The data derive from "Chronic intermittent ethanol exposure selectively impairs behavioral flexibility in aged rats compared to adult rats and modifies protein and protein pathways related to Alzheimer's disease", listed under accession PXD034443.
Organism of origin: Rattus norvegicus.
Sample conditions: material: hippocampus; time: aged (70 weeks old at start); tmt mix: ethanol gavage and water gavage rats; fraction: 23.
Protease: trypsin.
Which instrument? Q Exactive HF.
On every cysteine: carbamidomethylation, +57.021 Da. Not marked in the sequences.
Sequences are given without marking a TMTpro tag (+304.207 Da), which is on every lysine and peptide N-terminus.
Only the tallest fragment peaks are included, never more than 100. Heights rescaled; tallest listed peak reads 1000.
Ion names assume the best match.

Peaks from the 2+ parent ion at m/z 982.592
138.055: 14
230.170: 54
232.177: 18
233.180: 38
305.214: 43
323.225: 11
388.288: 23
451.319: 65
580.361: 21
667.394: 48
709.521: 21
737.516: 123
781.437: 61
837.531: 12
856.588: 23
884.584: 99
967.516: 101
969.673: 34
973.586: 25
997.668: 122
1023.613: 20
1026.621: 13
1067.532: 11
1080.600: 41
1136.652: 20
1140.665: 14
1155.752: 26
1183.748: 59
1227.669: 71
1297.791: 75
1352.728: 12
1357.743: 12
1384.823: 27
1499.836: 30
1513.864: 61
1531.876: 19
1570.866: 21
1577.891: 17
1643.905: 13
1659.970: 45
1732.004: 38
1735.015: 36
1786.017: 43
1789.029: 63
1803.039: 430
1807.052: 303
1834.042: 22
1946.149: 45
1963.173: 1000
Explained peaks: {"737.516": "b1", "997.668": "b3", "967.516": "y5", "884.584": "b2", "1297.791": "b5", "1227.669": "y7", "451.319": "y1", "781.437": "y4", "1513.864": "b7", "1183.748": "b4", "667.394": "y3", "305.214": "intact tag", "1080.600": "y6", "969.673": "a3", "1384.823": "b6", "1155.752": "a4", "973.586": "p-H2O(2+)", "856.588": "a2", "580.361": "y2", "709.521": "a1"}
Leading candidate: KFIWNSEK
Certainty: 99%
Intensity explained: 32% | Backbone bonds with an ion: 7 of 7 | Protein: Sodium/potassium-transporting ATPase subunit beta-1 (Atp1b1, P07340) | Protein positions: 14-21 | Organism: Rattus norvegicus | Observed mass: 1963.169 Da